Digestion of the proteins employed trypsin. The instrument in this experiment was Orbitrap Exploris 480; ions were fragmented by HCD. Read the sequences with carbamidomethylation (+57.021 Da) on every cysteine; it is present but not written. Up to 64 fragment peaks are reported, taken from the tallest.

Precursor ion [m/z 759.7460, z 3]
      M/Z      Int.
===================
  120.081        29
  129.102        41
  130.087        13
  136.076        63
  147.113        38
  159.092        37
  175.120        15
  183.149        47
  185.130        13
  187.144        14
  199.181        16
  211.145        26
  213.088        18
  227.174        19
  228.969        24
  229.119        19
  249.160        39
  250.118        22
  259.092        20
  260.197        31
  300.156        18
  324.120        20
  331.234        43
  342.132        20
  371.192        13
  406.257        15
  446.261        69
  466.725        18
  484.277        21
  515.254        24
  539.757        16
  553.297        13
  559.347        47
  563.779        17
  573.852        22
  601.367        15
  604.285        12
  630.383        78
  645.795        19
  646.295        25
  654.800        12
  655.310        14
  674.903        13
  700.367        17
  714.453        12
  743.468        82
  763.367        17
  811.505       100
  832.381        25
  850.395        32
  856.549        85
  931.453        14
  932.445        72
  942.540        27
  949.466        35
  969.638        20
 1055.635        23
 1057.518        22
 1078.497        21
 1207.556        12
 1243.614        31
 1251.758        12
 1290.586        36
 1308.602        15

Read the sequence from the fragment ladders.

Taking the precursor at m/z 759.7460 with its charge of 3+, we get a neutral mass of 2276.216 Da.

Reading from the C-terminal end, the y series starts at water plus a proton (19.018):
y1 147.113: +128.095 = K
y2 260.197: +113.084 = L/I
y3 331.234: +71.037 = A
y4 446.261: +115.027 = maybe D
y5 559.347: +113.086 = L/I
y6 630.383: +71.036 = A
y7 743.468: +113.085 = L/I
y8 856.549: +113.081 = L/I
y9 969.638: +113.089 = L/I
Subtracting the last y ion from MH+: 1307.59 = unidentified residues

b series, N-terminal residue first, counted from a proton (1.007):
b(n) 763.367: +762.360 = unidentified residues
b(n) 850.395: +87.028 = S
b(n) 949.466: +99.071 = V
b(n) 1078.497: +129.031 = E
b(n) 1207.556: +129.059 = E
b(n) 1308.602: +101.046 = T

Combined: [762.360 Da]SVEETLLLAL[115.027 Da]ALK. These steps give only the mass of each gap. L is written for L/I.

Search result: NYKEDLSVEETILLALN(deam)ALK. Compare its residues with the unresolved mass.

762.360: NYKEDL, 762.355 by calculation
115.027: N(deam), 115.027 by calculation
The peptide's calculated mass is 2276.215 Da.

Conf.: 99%
Matched peaks: 147.113 is y1; 260.197 is y2; 331.234 is y3; 446.261 is y4; 559.347 is y5; 630.383 is y6; 743.468 is y7; 856.549 is y8; 969.638 is y9; 763.367 is b6; 850.395 is b7; 949.466 is b8; 1078.497 is b9; 539.757 is b9++; 1207.556 is b10; 604.285 is b10++; 1308.602 is b11; 654.800 is b11++; 129.102 is y1-H2O; 130.087 is y1-NH3; 832.381 is b7-H2O; 931.453 is b8-H2O; 932.445 is b8-NH3; 466.725 is b8-NH3++; 1290.586 is b11-H2O; 645.795 is b11-H2O++; 646.295 is b11-NH3++; 250.118 is a2; 185.130 is int LA; 199.181 is int IL-CO; 227.174 is int IL; 229.119 is int DL; 259.092 is int EE; 300.156 is int ALN(deam); 371.192 is int ALN(deam)A; 136.076 is imm. Y